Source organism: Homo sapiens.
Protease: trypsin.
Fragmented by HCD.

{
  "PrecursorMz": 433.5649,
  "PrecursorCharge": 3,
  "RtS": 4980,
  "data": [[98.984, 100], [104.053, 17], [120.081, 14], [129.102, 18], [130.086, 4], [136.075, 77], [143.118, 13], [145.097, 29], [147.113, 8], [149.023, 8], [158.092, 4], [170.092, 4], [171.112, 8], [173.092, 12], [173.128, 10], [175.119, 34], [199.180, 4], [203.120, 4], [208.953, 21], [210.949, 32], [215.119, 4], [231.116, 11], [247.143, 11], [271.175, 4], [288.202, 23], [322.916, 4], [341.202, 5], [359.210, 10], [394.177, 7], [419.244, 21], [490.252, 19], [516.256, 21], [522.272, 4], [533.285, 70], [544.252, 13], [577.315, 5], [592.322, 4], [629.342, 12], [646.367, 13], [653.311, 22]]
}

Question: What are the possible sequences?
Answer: {"KMVMYLNMLR": "near certain"}

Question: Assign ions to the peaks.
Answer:
mz,ion
104.053,Imm-M
136.075,Imm-Y
158.092,y1-NH3
175.119,y1
203.120,internal MV-CO
231.116,internal MV
271.175,y2-NH3
288.202,y2
341.202,b3-H2O
359.210,b3
394.177,internal VMY
419.244,y3
490.252,b4
516.256,y4-NH3
533.285,y4
629.342,y5-NH3
646.367,y5
653.311,b5